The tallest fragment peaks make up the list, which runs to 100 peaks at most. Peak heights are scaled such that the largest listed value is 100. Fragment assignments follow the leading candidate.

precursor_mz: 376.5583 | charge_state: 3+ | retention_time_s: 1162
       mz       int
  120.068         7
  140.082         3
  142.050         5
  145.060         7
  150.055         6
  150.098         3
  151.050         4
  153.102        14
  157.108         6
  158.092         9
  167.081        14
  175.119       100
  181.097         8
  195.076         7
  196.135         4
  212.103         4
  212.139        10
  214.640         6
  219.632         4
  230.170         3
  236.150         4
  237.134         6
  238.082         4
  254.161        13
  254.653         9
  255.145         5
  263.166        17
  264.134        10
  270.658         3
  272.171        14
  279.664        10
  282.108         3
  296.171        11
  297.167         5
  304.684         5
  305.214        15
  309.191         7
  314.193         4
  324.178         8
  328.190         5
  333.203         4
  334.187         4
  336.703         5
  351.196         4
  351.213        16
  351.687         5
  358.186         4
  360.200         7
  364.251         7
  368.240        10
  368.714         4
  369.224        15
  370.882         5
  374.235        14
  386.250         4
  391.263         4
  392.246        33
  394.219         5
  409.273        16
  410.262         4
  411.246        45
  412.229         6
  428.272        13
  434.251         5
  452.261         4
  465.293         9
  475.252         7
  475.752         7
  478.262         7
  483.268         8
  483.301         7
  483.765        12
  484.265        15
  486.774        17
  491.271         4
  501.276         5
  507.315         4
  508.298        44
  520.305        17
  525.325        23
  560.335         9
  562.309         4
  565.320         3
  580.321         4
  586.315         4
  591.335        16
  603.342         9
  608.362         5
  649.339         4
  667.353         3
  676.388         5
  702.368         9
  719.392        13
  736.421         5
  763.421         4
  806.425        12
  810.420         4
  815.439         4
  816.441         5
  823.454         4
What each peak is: 153.102 = int(T(-h2o)P-CO), 157.108 = y1-H2O, 158.092 = y1-NH3, 175.119 = y1, 181.097 = int(T(-h2o)P), 212.103 = int(QT(-h2o)), 214.640 = y3^2, 254.161 = int(PR), 254.653 = y4-NH3^2, 263.166 = y4^2, 296.171 = y5-NH3^2, 304.684 = y5^2, 305.214 = tag ion, 314.193 = y2-NH3, 351.213 = int(PPR), 360.200 = y6-NH3^2, 364.251 = a1, 368.714 = y6^2, 370.882 = p-NH3^3, 392.246 = b1, 410.262 = y3-H2O, 411.246 = y3-NH3, 428.272 = y3, 434.251 = int(T(-h2o)PPR), 507.315 = y4-H2O, 508.298 = y4-NH3, 520.305 = b2, 525.325 = y4, 586.315 = b3-NH3, 591.335 = y5-NH3, 603.342 = b3, 608.362 = y5, 719.392 = y6-NH3, 736.421 = y6
Suggested sequence: (tmtpro)-SQT(-h2o)PPRR - 90%
Modified residues: a TMTpro tag on the N-terminus and dehydration on T3
Chemical formula: C42[13C]7H83N15[15N]2O13
Precursor error: -0.1 ppm
Matched intensity: 53%
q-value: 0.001
Protein match: Serine/arginine repetitive matrix protein 2 (SRRM2, Q9UQ35)
Protein positions: 790-796
Measured neutral mass: 1126.653 Da
Residues whose order the peaks leave open: P5-R6

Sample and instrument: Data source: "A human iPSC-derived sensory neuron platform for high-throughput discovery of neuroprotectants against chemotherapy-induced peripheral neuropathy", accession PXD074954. organism=Homo sapiens. The peptides result from digestion with trypsin. Fragment spectra were generated by HCD and measured on Orbitrap Ascend.